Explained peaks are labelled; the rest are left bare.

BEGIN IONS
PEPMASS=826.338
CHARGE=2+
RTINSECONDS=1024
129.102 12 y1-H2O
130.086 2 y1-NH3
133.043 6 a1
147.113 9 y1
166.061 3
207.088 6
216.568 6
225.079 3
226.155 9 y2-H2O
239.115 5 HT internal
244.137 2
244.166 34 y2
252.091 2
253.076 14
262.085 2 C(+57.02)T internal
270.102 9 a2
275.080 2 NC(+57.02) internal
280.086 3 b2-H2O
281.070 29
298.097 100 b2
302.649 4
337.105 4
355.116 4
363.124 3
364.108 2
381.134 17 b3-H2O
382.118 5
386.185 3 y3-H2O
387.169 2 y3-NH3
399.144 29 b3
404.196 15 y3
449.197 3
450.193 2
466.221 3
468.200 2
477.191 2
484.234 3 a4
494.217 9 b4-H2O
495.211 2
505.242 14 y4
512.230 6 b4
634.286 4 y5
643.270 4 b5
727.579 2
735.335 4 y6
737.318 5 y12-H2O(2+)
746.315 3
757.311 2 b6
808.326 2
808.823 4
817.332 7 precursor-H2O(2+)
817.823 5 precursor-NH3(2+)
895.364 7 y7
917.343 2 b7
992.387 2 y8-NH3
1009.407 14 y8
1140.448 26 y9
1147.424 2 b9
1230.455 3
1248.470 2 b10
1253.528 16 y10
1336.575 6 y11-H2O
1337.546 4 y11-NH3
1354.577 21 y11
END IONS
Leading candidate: C(+57.02)HTIMNC(+57.02)TETC(+57.02)PK
How sure: 0.99
Explained intensity: 79%
Bond coverage: 11 of 12
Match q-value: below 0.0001
Observed mass: 1650.661 Da

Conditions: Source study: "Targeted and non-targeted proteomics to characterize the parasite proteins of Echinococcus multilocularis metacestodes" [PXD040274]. Species: Echinococcus multilocularis. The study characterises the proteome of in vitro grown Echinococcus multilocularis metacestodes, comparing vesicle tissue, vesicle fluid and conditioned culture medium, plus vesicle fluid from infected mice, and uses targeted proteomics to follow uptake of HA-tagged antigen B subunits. Sample details: material: metacestode vesicle tissue; method: nanoLC C18, Q Exactive, data-dependent label-free. Proteins were cut into peptides with trypsin. Frag. method: HCD.